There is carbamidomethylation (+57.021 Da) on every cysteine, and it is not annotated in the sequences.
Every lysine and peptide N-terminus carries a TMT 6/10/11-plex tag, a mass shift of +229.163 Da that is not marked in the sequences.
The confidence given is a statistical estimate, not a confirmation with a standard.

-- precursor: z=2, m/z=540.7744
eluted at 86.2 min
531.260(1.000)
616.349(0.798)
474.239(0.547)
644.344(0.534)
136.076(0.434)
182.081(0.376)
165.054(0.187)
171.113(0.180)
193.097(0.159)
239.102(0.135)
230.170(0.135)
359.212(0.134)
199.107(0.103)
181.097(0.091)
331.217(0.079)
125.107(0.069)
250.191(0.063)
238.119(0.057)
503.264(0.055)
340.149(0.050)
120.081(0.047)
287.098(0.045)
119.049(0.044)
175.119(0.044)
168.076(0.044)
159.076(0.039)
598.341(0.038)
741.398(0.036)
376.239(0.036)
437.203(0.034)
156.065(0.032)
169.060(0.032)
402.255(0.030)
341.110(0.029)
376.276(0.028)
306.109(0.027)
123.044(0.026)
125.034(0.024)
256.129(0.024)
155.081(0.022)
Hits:
  EDGLPTGY - 99%
Elemental formula: C45[13C]4H74N9[15N]O17 | Monoisotopic mass: 1079.5338 Da | Backbone bonds with an ion: 7 of 7 | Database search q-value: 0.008 | Source protein: Peptidyl-prolyl cis-trans isomerase FKBP10 (FKBP10, Q96AY3) | Protein positions: 486-493 | Protein's organism: Homo sapiens | Neutral mass: 1079.534 Da | Order not shown by the fragments: none
Annotation: 182.08 (y1); 239.10 (y2); 340.15 (y3); 437.20 (y4); 359.21 (b1); 474.24 (b2); 531.26 (b3); 644.34 (b4); 741.40 (b5); 331.22 (a1); 503.26 (a3); 616.35 (a4); 159.08 (int TG); 171.11 (int GL); 181.10 (int PT-H2O); 199.11 (int PT); 238.12 (int PTG-H2O); 256.13 (int PTG); 136.08 (imm. Y); 230.17 (cleaved tag)

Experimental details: Sample: Homo sapiens. Experimental condition: strain: MIA PaCa-2; material: cells. The digest was prepared with trypsin. Data were collected on Q Exactive.